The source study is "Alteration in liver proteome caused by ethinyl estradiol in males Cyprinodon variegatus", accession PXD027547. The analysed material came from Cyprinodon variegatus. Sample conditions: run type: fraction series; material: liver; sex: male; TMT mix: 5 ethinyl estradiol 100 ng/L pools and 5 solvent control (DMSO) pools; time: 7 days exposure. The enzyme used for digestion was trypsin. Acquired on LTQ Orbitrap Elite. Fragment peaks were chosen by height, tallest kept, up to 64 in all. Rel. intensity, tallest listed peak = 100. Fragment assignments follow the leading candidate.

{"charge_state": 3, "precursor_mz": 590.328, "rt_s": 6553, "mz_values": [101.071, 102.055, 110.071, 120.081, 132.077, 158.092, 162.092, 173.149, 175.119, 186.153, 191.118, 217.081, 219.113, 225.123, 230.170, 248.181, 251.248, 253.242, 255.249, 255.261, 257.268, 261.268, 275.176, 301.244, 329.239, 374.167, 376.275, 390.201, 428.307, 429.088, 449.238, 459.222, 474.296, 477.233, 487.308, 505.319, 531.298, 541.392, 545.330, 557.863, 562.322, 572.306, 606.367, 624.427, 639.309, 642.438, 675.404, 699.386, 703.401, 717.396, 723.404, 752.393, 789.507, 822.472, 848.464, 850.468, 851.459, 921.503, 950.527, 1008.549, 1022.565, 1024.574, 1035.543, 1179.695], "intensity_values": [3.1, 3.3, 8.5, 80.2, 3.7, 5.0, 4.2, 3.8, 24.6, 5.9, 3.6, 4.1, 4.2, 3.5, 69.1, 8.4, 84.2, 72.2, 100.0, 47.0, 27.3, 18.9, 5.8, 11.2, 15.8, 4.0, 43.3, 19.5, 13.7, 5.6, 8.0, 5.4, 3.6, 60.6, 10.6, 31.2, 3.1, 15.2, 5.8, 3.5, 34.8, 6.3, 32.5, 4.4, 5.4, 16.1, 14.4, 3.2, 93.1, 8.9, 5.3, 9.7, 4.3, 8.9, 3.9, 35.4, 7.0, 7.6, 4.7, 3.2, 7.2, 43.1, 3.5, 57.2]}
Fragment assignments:
- 376.28: y1 +K(tmt)
- 505.32: y2 +E
- 606.37: y3 +T
- 848.46: y5 +NQ
- 390.20: b1 +(tmt)-C(cam)
- 477.23: b2 +S
- 703.40: b4 +LI
- 850.47: b5 +F
- 921.50: b6 +A
- 1035.54: b7 +N
- 487.31: y2-H2O
- 717.40: y4-NH3
- 459.22: b2-H2O
- 572.31: b3-H2O
- 449.24: a2
- 562.32: a3
- 675.40: a4
- 822.47: a5
- 101.07: Imm-Q
- 102.06: Imm-E
- 120.08: Imm-F
- 230.17: tag ion
Candidate peptides:
  (tmt)-C(cam)SLIFANQTEK(tmt) | 99%
Modifications: a TMT 6/10/11-plex tag on the N-terminus, carbamidomethylation on C1 and a TMT 6/10/11-plex tag on K11; Matched intensity: 46%; Bond coverage: 9 of 10; Protein: NADH-cytochrome b5 reductase (A0A3Q2EK63); Residues: 207-217; Neutral mass: 1767.962 Da; Order not fixed by the main ion series: none
Likely interfering peptide: (tmt)-VVLTFSER (2+), giving y1 175.12, b2 428.31, b3 541.39, y5 639.31, b4 642.44, y6 752.39, b5 789.51, y7 851.46